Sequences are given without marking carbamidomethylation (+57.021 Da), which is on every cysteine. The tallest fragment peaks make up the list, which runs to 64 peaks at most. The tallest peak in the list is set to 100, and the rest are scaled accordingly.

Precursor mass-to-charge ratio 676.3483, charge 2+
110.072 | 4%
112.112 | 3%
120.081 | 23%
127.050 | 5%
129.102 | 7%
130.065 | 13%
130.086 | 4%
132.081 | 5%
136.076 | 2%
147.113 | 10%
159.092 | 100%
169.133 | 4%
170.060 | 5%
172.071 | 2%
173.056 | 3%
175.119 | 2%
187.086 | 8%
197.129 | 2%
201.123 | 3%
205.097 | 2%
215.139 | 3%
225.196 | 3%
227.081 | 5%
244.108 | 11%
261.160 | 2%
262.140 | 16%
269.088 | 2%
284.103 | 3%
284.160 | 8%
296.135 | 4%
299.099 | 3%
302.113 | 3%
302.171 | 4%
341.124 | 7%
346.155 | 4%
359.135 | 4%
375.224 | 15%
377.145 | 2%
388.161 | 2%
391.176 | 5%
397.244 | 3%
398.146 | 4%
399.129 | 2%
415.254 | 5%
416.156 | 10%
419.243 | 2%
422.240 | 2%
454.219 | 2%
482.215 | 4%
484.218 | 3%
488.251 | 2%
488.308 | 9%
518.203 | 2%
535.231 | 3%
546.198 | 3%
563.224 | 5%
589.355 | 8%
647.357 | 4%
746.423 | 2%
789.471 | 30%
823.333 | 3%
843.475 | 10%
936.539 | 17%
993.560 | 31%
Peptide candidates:
1. GDWGFLSTLLDK: 0.99
Theoretical neutral mass: 1350.6820 Da; Explained intensity: 74%; Cleavages seen: 9 of 11; Protein: Gap junction protein (gja13.1, A0A8P4K7S1); Organism: Dicentrarchus labrax; Measured neutral mass: 1350.682 Da; Stretches of unproven order: G1-D2, L6-S7
Assignments: Imm-W = 159.092 | y9 = 993.560 | y7 = 789.471 | Imm-F = 120.081 | y8 = 936.539 | y2 = 262.140 | y3 = 375.224 | WG internal = 244.108 | y1 = 147.113 | b4 = 416.156 | y4 = 488.308 | y5 = 589.355 | LST-H2O internal = 284.160 | y1-H2O = 129.102 | b3-H2O = 341.124 | WGF internal = 391.176 | b5 = 563.224 | LSTL internal = 415.254 | b3 = 359.135 | LST internal = 302.171 | y1-NH3 = 130.086 | b4-H2O = 398.146 | LS internal = 201.123 | a5 = 535.231 | b2 = 173.056 | DW internal = 302.113 | TL internal = 215.139 | TL-H2O internal = 197.129 | GF internal = 205.097 | a4 = 388.161 | FL internal = 261.160

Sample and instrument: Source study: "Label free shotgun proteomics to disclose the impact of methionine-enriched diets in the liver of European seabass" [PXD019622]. Taxon: Dicentrarchus labrax. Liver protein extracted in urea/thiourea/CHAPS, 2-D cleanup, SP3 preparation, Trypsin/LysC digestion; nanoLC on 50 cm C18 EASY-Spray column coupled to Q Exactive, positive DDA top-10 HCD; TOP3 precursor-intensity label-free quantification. Digestion: trypsin. Instrument | Q Exactive.